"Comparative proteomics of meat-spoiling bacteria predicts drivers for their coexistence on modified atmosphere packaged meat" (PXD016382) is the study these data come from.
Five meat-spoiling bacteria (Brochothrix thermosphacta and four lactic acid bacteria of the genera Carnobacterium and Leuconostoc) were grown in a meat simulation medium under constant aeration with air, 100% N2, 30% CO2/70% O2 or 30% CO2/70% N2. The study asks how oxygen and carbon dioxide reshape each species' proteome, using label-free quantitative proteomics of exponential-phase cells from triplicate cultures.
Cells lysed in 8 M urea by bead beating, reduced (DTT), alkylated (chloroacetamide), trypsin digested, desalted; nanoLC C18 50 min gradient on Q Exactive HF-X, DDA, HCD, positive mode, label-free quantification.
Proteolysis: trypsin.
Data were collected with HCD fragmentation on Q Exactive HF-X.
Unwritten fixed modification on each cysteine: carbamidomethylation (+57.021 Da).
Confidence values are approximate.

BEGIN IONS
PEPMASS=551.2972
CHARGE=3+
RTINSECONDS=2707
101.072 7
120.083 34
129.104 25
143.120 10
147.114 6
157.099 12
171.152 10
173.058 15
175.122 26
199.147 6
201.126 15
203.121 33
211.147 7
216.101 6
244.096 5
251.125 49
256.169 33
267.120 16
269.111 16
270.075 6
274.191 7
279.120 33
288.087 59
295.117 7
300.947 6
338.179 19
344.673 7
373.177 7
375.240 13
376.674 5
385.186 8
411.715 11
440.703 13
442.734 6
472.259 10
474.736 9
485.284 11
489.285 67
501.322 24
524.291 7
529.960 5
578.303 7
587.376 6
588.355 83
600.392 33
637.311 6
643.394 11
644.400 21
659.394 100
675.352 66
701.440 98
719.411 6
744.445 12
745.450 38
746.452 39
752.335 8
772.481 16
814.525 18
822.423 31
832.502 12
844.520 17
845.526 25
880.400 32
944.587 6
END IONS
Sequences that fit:
1. M[Oxidation]FDKVDQLAVNSIR [0.99]
Modifications: oxidation on M1
Precursor mass error: +18.0 ppm
Bonds covered: 9 of 13
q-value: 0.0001
Protein match: Transketolase (tkt, A0A1D2K664)
Residues: 1-14
Protein's organism: Brochothrix thermosphacta
Precursor neutral mass: 1650.870 Da
Residues whose order the peaks leave open: M1-F2, D3-V5, S12-I13
Assignments: y1+ (175.12); y3+ (375.24); y4+ (489.29); y5+ (588.36); y6+ (659.39); y7+ (772.48); b2+ (295.12); b5+ (637.31); b6+ (752.34); b6++ (376.67); b7+ (880.40); b7++ (440.70); y4-NH3+ (472.26); a2+ (267.12); p-CH4SO+++ (529.96); immonium Q (101.07); immonium F (120.08)
Probably mixed in: DGDITVNIVR (2+, m/z 551.31): b2+ (173.06); y2+ (274.19); b3+ (288.09); y4+ (501.32); y5+ (600.39); y6+ (701.44); y7+ (814.53)